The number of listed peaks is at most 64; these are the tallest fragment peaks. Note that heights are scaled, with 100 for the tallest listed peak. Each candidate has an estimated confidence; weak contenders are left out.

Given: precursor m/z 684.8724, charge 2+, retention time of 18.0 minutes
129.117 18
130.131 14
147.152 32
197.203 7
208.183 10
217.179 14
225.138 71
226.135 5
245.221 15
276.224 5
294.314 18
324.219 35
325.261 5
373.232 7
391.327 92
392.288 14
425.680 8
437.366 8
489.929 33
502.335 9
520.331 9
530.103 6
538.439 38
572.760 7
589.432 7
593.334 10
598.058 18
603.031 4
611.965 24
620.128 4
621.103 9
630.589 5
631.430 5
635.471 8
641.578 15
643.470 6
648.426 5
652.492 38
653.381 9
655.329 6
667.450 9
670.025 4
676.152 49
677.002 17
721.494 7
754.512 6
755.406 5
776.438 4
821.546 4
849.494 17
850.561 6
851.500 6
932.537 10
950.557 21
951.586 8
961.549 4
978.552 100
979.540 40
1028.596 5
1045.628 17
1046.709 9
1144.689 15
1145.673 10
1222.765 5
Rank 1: SHVLRQQEPFK (uncertain, 55%)
Neutral mass: 1367.730 Da
Fragment ions: no assignments

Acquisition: Recorded for this sample: run type: standard. Fragmentation: HCD. Origin: chemical peptide synthesis.